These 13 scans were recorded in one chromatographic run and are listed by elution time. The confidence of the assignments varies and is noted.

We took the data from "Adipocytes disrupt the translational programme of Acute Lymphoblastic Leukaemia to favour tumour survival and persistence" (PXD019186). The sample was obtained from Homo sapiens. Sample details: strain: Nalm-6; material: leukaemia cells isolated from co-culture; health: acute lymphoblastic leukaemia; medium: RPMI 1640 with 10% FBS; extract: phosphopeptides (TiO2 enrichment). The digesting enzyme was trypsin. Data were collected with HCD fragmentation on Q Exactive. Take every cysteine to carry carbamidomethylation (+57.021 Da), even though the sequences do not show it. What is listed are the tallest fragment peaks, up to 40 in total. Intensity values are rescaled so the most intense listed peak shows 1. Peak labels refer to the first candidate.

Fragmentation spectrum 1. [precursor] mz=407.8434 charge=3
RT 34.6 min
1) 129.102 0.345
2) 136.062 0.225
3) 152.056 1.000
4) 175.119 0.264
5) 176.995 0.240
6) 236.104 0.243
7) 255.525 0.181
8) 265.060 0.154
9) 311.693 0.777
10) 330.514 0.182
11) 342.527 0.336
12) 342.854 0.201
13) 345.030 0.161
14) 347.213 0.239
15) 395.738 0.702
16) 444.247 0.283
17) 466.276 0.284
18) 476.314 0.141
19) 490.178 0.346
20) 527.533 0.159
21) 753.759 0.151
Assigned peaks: y1 175.119, b2 265.060, y5^2 311.693, y6^2 347.213, y7^2 395.738
Call: S(ph)PS(ph)PAPPPRR
Confidence in the match: 99%
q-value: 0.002

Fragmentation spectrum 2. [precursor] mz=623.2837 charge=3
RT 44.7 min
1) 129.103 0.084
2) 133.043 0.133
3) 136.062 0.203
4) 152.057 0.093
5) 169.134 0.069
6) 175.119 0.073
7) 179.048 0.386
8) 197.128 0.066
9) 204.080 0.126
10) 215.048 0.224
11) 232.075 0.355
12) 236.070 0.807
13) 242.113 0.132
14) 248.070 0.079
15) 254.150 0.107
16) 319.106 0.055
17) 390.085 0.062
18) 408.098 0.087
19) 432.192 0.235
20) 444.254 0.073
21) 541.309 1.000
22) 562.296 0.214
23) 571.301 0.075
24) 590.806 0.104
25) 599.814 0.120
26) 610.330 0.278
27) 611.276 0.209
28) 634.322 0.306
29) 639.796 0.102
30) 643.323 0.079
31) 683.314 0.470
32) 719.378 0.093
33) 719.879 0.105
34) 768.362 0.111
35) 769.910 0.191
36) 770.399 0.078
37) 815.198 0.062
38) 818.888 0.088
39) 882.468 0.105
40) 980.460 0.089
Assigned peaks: imm. C(cam) 133.043, y1 175.119, a2 204.080, b2 232.075, int SGP 242.113, int CTG 319.106, int CTGL 432.192, y4 444.254, y5 541.309, y12-H3PO4^2 562.296, y13-H3PO4^2 590.806, y6-H3PO4 610.330, y12^2 611.276, y14-H3PO4^2 634.322, y13^2 639.796, y14^2 683.314, y16-H3PO4^2 719.378, y16-H3PO4^2 isotope 719.879, y16^2 768.362, y17-H3PO4^2 769.910, y17^2 818.888, y9-H3PO4 882.468, y9 980.460
Call: ACTGLSGPGSGSKS(ph)PPATR
Confidence in the match: 95%

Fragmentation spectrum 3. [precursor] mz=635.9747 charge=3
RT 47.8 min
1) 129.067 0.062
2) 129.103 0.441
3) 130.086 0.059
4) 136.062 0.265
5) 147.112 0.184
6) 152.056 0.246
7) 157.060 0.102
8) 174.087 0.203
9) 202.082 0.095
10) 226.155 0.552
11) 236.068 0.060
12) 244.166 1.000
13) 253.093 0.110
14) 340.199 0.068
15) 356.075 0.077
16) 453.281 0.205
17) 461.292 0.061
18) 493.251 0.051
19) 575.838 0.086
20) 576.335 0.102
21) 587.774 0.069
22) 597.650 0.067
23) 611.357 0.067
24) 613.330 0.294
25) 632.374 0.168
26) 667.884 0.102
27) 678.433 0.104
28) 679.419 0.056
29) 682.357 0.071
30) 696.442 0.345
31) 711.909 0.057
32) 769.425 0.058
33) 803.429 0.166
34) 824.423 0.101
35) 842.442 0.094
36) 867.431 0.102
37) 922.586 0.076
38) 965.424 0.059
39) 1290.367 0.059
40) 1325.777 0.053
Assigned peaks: y1-H2O 129.103, y1-NH3 130.086, y1 147.112, y2-H2O 226.155, y2 244.166, b7 611.357, y6 613.330, y7-H3PO4 682.357, b10-H2O 824.423, b10 842.442, y9-H3PO4 867.431, y9 965.424
Call: KGSPGLASGSVGQS(ph)PNSAPK
Confidence in the match: 90%
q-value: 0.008

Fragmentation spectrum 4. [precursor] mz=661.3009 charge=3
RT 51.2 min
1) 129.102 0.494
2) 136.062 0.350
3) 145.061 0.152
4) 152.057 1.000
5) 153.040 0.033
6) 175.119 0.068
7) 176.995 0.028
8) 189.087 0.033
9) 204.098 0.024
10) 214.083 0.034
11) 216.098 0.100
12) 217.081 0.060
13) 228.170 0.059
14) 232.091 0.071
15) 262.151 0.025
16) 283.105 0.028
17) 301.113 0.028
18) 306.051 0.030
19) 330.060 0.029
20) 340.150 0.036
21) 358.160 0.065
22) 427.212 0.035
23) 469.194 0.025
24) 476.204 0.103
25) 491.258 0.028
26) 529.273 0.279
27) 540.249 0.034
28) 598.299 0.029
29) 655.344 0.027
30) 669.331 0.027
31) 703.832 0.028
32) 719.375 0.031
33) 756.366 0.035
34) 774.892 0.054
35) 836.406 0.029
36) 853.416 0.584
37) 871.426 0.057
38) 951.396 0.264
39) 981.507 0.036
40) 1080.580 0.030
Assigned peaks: b2 145.061, y1 175.119, a3 204.098, b3-H2O 214.083, int SQ 216.098, int VK 228.170, b3 232.091, b4-H2O 301.113, int ELD-H2O 340.150, int ELD 358.160, y8-H3PO4^2 427.212, y8^2 476.204, y9-H3PO4^2 491.258, y4 529.273, y9^2 540.249, y5-H3PO4 598.299, y6-H3PO4 669.331, y12^2 703.832, y13-H3PO4^2 719.375, y7-H3PO4 756.366, y8-H3PO4 853.416, y8 951.396, y9-H3PO4 981.507, y10-H3PO4 1080.580
Call: SGSSQELDVKPSAS(ph)PQER
Confidence in the match: 95%
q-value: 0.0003

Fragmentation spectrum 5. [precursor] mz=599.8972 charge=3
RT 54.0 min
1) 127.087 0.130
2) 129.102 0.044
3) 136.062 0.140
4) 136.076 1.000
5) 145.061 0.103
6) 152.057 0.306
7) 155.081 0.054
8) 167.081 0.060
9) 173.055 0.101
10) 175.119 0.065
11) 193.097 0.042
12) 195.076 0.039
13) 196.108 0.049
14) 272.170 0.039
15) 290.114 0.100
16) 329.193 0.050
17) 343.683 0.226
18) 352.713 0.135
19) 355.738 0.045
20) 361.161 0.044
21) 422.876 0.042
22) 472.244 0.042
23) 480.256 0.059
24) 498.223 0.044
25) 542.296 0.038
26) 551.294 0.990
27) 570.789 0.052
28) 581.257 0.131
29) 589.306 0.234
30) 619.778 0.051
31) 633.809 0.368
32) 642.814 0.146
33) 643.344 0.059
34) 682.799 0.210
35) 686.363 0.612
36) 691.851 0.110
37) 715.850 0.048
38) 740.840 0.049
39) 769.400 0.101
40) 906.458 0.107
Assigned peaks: int GP-CO 127.087, imm. Y 136.076, a2 145.061, int GP 155.081, b2 173.055, y1 175.119, y2 272.170, y3 329.193, y6^2 343.683, y10-H3PO4^2 570.789, y5 589.306, y10^2 619.778, y12-H3PO4^2 682.799, y6 686.363, y7-H3PO4 769.400, y8-H3PO4 906.458
Call: DGYGS(ph)PHHT(ph)PPYGPR
Confidence in the match: 90%
Runners-up: DGY(ph)GSPHHT(ph)PPYGPR, probability 10%

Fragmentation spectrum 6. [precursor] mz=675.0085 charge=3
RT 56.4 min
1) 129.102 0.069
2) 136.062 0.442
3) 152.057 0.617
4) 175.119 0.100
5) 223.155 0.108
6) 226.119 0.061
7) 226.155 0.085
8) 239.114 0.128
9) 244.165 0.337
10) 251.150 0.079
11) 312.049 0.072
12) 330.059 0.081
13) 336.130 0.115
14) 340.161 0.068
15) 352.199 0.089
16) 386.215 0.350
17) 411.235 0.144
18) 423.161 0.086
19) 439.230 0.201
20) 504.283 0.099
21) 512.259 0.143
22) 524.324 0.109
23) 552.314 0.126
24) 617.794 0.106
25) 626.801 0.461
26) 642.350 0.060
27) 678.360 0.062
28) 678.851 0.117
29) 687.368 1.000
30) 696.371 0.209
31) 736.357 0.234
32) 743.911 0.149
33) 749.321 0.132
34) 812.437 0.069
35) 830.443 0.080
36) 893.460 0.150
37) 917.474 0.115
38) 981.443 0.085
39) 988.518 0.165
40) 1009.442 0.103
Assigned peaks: y1 175.119, int TTH 340.161, int THI 352.199, y3 386.215, a4 411.235, b4 439.230, a5 524.324, b5 552.314, p-H3PO4^3 642.350, y12-H3PO4^2 687.368, y12^2 736.357, y13-H3PO4^2 743.911, y14-H3PO4^2 812.437
Call: VTTHIPQTPVRPET(ph)PNR
Confidence in the match: 50%
Runners-up: VTTHIPQT(ph)PVRPETPNR, probability 40%

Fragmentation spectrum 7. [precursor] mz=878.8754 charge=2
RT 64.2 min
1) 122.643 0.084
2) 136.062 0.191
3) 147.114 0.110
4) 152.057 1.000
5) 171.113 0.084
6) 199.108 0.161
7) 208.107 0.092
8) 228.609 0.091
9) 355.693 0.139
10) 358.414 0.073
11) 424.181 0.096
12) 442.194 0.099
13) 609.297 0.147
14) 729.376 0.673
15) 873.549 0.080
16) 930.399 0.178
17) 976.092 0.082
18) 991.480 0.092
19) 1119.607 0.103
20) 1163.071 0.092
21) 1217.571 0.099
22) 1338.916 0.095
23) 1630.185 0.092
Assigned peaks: y1 147.114, a2 171.113, b2 199.108, b5-H3PO4 442.194, y11^2 609.297, y7 729.376, b9-H3PO4 930.399, y11-H3PO4 1119.607, y11 1217.571
Call: TPSSS(ph)PPIT(ph)PPASETK
Confidence in the match: 55%
Runners-up: TPS(ph)SSPPIT(ph)PPASETK, probability 20%; TPSS(ph)SPPIT(ph)PPASETK, probability 15%

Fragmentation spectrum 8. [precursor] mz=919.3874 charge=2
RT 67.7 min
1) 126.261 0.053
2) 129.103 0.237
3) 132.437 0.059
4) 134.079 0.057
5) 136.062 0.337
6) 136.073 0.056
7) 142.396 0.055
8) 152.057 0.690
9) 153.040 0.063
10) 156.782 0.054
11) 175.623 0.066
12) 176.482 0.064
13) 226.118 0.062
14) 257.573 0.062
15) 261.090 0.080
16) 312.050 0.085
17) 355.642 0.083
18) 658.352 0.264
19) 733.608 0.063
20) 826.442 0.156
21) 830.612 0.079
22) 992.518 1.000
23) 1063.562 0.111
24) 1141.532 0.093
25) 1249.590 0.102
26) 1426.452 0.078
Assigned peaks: b2 261.090, y6 658.352, y8 826.442, y10-H3PO4 992.518, y11-H3PO4 1063.562
Call: METEADAPS(ph)PAPSLGER
Confidence in the match: 90%

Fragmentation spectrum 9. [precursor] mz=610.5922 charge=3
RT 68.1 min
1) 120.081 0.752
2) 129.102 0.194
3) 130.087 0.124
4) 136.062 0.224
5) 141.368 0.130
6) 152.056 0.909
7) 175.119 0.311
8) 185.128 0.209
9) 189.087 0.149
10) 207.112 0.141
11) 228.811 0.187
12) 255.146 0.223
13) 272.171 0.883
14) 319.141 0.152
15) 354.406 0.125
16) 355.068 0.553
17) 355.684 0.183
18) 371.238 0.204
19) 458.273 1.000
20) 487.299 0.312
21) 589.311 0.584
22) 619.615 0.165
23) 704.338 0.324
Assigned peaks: y1 175.119, b2 185.128, y2-NH3 255.146, y2 272.171, y3 371.238, y4 458.273, y5 589.311, y6 704.338
Call: LAAQESSET(ph)EDMSVPR
Confidence in the match: 30%
Runners-up: LAAQESS(ph)ETEDMSVPR, probability 30%; LAAQES(ph)SETEDMSVPR, probability 25%

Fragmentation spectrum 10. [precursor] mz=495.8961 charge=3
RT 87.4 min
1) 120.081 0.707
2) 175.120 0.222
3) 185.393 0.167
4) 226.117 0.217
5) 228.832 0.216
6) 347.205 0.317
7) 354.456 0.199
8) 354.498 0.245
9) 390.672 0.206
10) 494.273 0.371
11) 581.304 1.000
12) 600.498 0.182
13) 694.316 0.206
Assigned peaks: imm. F 120.081, y1 175.120, int PQ 226.117, y3 347.205, y4 494.273, y5 581.304, b8-H3PO4 694.316
Call: GS(ph)PQAGVDLSFATR
Confidence in the match: 90%
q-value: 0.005

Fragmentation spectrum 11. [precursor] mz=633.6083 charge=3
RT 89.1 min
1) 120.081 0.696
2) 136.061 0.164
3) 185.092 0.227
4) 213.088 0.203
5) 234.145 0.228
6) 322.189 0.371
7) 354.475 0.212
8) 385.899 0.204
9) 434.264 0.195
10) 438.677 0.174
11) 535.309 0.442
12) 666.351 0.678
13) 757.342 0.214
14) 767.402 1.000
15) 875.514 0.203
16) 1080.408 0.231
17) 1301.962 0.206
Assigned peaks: imm. F 120.081, b2-H2O 213.088, y2 234.145, y4 434.264, y5 535.309, y6 666.351, y7 767.402
Call: ETSFGS(ph)SENITMTSLSK
Confidence in the match: 25%
Runners-up: ETSFGSS(ph)ENITMTSLSK, probability 25%; ETS(ph)FGSSENITMTSLSK, probability 20%; ET(ph)SFGSSENITMTSLSK, probability 15%

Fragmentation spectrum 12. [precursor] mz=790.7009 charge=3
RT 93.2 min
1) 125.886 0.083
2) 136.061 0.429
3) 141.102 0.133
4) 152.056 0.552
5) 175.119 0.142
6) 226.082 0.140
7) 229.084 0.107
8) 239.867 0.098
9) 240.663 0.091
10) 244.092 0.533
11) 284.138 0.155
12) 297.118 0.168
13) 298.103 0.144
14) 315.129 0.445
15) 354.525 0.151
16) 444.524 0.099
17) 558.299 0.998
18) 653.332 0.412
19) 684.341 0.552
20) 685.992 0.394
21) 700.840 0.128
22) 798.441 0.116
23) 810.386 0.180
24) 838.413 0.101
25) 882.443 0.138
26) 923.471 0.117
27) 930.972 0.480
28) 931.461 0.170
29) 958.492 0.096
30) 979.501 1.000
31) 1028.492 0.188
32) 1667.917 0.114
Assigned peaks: y1 175.119, b2-H2O 226.082, b2 244.092, int PW 284.138, b3-H2O 297.118, b3-NH3 298.103, b3 315.129, y5 558.299, y7-H3PO4 684.341, y19^3 685.992, y17-H3PO4^2 882.443, y18-H3PO4^2 930.972, y19-H3PO4^2 979.501, y19^2 1028.492
Call: QDAPPWGSGVELTHLGS(ph)PSAQR
Confidence in the match: 90%

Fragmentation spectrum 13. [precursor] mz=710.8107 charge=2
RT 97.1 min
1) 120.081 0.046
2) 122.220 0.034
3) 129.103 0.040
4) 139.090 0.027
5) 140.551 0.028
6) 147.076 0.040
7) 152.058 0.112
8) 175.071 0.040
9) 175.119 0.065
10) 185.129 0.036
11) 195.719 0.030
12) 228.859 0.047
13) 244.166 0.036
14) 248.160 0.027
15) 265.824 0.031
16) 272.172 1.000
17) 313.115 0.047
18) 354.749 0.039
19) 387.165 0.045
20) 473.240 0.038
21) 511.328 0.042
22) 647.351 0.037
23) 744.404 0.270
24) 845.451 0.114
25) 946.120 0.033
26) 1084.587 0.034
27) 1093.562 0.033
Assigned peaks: imm. F 120.081, a2 147.076, b2 175.071, y1 175.119, y2 272.172, int PFID 473.240, y5 647.351, y6 744.404, y7 845.451
Call: SSSS(ph)FTPFIDPR
Confidence in the match: 60%
Runners-up: SSS(ph)SFTPFIDPR, probability 35%